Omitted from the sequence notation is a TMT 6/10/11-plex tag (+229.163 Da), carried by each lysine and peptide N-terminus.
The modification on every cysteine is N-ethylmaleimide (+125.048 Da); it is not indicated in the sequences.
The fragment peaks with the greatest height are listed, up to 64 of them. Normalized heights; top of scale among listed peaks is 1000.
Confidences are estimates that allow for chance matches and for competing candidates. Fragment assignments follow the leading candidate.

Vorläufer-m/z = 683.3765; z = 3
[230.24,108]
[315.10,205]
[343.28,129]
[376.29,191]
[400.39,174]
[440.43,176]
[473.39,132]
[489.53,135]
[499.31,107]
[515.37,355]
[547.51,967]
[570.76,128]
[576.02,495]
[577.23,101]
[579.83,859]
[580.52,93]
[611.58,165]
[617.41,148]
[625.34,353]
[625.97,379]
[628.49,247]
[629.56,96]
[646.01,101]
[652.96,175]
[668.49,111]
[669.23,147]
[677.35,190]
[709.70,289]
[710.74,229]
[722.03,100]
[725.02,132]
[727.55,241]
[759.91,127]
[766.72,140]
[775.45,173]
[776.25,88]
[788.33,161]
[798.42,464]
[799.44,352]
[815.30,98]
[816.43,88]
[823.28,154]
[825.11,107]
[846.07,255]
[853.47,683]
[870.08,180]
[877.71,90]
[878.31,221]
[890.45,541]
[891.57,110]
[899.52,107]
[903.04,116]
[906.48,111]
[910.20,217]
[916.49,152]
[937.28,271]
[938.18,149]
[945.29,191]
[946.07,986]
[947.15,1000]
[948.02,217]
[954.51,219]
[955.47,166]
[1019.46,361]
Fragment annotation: 579.83 = y8^2+; 853.47 = y13^2+; 890.45 = b6; 1019.46 = b7; 515.37 = y7^2+; 628.49 = b4 or y9-H2O^2+; 376.29 = y1; 652.96 = b10^2+; 400.39 = b2; 775.45 = b5 or y11^2+; 916.49 = y6; 617.41 = b9^2+; 343.28 = b1; 891.57 = b6 13C; 899.52 = y6-NH3; 499.31 = b3; 825.11 = y12^2+; 815.30 = y5
Best match: LGVEFDEITADD[Dehydrated]RK, 0.75; alternatively LGVEFDEITAD[Dehydrated]DRK, 0.10
Too few site-determining ions to place the modification firmly.
Source protein: Fatty acid-binding protein, adipocyte (Fabp4, P04117)
Location: 67-80

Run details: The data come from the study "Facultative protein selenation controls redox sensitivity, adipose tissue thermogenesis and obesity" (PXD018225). Material from Mus musculus was analysed. The study developed a mass spectrometric method to detect selenium incorporated into proteins in place of sulfur, focusing on thermogenic adipose tissue in mice. It examined facultative selenocysteine incorporation at cysteine sites such as UCP1 C253 and the effect of dietary selenium supplementation. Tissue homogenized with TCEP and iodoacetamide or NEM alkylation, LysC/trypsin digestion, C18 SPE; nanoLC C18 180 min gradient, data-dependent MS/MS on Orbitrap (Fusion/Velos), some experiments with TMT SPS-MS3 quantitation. Digestion protease: trypsin. MS/MS on LTQ Orbitrap Velos, fragmentation by CID. Fragments were measured at unit resolution, so match them within 0.5 m/z.